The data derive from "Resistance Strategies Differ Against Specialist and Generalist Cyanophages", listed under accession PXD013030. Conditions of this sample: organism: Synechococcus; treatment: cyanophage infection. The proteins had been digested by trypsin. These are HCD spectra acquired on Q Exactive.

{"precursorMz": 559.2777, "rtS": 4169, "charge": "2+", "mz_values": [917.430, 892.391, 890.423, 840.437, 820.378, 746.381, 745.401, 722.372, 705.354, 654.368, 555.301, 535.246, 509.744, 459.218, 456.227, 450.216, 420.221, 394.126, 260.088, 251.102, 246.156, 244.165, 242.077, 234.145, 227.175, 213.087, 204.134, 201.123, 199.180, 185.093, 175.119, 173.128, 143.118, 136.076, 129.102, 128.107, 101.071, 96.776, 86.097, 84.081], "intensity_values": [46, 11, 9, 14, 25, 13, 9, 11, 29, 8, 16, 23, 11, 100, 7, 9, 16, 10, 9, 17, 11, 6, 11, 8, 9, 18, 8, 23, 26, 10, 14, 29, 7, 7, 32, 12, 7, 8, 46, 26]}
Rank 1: VTPDGLDASSR
Estimated probability: 99%
Modified residues: none | Elemental formula: C45H76N14O19 | Precursor error: -0.2 ppm | Cleavages seen: 7 of 10 | Measured neutral mass: 1116.541 Da | Order not fixed by the main ion series: G5-L6, A8-S10
Labelled peaks: 86.097 = Imm-L/I | 173.128 = a2 | 175.119 = y1 | 185.093 = internal PD-28 | 201.123 = b2 | 213.087 = internal PD | 420.221 = y4 | 450.216 = y9-18^2 | 459.218 = y9^2 | 509.744 = y10^2 | 535.246 = y5 | 705.354 = y7 | 820.378 = y8 | 917.430 = y9